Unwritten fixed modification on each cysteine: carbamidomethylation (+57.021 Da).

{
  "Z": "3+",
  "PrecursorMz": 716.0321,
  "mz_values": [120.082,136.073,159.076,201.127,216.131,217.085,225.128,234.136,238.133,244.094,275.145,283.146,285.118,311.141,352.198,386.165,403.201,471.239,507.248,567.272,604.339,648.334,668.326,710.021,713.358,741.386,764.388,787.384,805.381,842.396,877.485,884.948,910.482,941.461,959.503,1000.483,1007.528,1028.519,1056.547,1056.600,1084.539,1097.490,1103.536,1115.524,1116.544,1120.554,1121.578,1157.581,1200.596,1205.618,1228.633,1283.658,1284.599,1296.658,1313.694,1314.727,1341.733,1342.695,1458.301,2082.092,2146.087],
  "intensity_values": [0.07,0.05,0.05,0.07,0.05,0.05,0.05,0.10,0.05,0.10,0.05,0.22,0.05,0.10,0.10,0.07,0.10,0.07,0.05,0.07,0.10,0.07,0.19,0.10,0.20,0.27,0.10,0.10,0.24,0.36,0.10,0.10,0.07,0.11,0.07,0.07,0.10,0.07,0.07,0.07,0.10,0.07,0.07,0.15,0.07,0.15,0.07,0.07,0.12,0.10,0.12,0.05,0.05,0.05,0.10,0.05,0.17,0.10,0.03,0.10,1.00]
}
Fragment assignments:
* 567.272 = y(5)
* 668.326 = y(6) +T
* 805.381 = y(7) +H
* 403.201 = y(7)++
* 1205.618 = y(11)
* 713.358 = b(6)
* 842.396 = b(7) +E
* 941.461 = b(8) +V
* 471.239 = b(8)++
* 1028.519 = b(9) +S
* 1115.524 = b(10) +S
* 1228.633 = b(11) +L
* 1000.483 = b(18)++
* 216.131 = y(2)-H2O
* 741.386 = y(7)-CH4SO
* 787.384 = y(7)-H2O
* 1007.528 = y(18)-H2O++
* 710.021 = p-H2O+++
* 2146.087 = p
* 352.198 = int(LHT)
Possible peptides:
- NLRDVDEVSSLLHTSVM[+15.9949]SK, probability 0.99
Elemental formula: C89H152N26O33S; Calculated mass: 2145.0736 Da; Mass error: +0.4 ppm; Explained intensity: 52%; Backbone bonds with an ion: 10 of 18; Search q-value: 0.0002; Neutral mass: 2145.074 Da

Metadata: The biological source of the sample is Sus scrofa domesticus. Sample conditions: material: spermatozoa. Digestion protease: trypsin. Mass spectrometer used: TripleTOF 5600.